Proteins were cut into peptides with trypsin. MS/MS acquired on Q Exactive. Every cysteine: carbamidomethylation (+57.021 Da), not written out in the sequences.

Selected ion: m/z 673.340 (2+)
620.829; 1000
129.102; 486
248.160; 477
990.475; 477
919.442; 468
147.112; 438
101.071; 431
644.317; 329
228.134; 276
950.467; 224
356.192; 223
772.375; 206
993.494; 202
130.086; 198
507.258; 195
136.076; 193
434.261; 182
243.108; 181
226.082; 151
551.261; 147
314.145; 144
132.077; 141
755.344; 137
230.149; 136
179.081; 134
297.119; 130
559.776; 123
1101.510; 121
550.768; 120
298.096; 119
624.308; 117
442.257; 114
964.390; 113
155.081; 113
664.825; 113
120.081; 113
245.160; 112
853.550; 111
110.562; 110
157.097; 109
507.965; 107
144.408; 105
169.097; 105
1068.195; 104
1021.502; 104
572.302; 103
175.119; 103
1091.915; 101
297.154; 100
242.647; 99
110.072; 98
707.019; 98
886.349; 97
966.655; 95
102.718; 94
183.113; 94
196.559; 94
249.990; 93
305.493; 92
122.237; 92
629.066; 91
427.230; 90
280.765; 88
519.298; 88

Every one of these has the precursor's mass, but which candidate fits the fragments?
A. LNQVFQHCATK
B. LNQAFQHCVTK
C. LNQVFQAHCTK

LNQAFQHCVTK, option B.

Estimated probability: 0.99
Ions assigned:
147.112 → y1
248.160 → y2
507.258 → y4
644.317 → y5
772.375 → y6
919.442 → y7
990.475 → y8
559.776 → y9 2+
228.134 → b2
356.192 → b3
427.230 → b4
129.102 → y1-H2O
130.086 → y1-NH3
230.149 → y2-H2O
314.145 → y5-NH3 2+
755.344 → y6-NH3
1101.510 → y9-NH3
550.768 → y9-H2O 2+
551.261 → y9-NH3 2+
664.825 → parent-NH3 2+
243.108 → internal NQ
298.096 → internal HC
101.071 → Q immonium
110.072 → H immonium
120.081 → F immonium